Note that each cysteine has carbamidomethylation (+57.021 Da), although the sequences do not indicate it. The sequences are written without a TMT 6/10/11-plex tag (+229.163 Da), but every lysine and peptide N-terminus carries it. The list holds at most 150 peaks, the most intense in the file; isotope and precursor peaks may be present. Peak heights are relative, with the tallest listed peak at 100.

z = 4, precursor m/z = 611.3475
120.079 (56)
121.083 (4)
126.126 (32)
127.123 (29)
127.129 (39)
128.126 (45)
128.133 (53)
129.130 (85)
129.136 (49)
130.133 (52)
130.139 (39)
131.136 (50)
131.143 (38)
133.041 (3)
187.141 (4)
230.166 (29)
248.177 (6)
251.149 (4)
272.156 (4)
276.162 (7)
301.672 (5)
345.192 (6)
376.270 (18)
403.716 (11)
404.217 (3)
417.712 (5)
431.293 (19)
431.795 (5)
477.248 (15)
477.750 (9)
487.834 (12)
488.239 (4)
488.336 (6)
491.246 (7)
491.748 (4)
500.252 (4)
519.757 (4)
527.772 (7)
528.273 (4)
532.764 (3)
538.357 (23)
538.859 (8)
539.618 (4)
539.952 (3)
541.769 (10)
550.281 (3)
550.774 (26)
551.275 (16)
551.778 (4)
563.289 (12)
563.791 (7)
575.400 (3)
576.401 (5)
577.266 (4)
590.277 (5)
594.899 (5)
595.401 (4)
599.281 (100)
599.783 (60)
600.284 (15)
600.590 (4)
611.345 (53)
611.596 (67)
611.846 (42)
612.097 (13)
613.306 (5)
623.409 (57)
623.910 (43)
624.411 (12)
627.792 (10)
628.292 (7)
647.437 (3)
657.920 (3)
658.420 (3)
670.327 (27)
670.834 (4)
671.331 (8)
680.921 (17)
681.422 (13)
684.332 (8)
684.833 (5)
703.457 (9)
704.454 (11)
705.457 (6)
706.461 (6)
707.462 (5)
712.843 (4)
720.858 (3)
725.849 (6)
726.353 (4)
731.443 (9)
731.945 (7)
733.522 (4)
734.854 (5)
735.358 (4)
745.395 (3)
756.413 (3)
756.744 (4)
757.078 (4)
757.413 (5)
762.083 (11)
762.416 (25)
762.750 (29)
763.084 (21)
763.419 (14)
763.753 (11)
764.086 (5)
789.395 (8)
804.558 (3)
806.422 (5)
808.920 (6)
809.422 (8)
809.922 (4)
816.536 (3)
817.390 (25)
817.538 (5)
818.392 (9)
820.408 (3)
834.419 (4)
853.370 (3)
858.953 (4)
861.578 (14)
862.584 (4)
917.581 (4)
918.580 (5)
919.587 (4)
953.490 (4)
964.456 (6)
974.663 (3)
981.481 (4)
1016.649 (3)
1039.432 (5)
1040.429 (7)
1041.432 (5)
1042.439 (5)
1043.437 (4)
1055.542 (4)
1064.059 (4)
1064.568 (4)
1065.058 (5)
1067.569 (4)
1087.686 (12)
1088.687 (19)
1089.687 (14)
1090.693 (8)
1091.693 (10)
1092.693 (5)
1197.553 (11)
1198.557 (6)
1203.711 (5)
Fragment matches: immonium F 120.079, immonium F iso1 121.083, reporter 126.126, reporter 127.123, reporter 127.129, reporter 128.126, reporter 128.133, reporter 129.130, reporter 129.136, reporter 130.133, reporter 130.139, reporter 131.136, reporter 131.143, cleaved tag 230.166, b2(2+) 251.149, internal GLT 272.156, b1 345.192, y1 376.270, b5(2+) 417.712, y4(2+) 431.293, y4(2+) iso1 431.795, y5(2+) 487.834, y5(2+) iso1 488.336, b6(2+) 491.246, b6(2+) iso1 491.748, b7-H2O(2+) 532.764, y6(2+) 538.357, y6(2+) iso1 538.859, b7(2+) 541.769, b8-H2O(2+) 590.277, y7(2+) 594.899, y7(2+) iso1 595.401, b8(2+) 599.281, b8(2+) iso1 599.783, b8(2+) iso2 600.284, prec(4+) 611.345, prec(4+) iso1 611.596, prec(4+) iso2 611.846, prec(4+) iso3 612.097, b3-NH3 613.306, y8(2+) 623.409, y8(2+) iso1 623.910, y8(2+) iso2 624.411, b9(2+) 627.792, b9(2+) iso1 628.292, b4-NH3 670.327, b4-NH3 iso1 671.331, y9(2+) 680.921, y9(2+) iso1 681.422, b10(2+) 684.332, b10(2+) iso1 684.833, b11-H2O(2+) 725.849, b11-H2O(2+) iso1 726.353, y10(2+) 731.443, y10(2+) iso1 731.945, y2 733.522, b11(2+) 734.854, b11(2+) iso1 735.358, y3 804.558, a5 806.422, b5-NH3 817.390, b5-NH3 iso1 818.392, b5 834.419, y4 861.578, y4 iso1 862.584, a6 953.490, b6-NH3 964.456, y5 974.663, b6 981.481, b8 1197.553, b8 iso1 1198.557
Putative peptide: DREGFFTN[+0.9840]GLTLGAKK - 99%
Mods: deamidation on N8 | Calculated monoisotopic mass: 2441.3887 Da | Intensity explained: 72%

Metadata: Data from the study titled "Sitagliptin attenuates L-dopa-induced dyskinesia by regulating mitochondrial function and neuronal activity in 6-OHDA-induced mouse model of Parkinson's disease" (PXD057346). Sample organism: Mus musculus. Sample conditions: run type: fraction series; material: striatum; mixed conditions: vehicle + L-dopa and sitagliptin + L-dopa; fraction: fraction 11. Peptides were produced with trypsin as the protease. The spectra come from Orbitrap Exploris 240, and fragmentation was by HCD.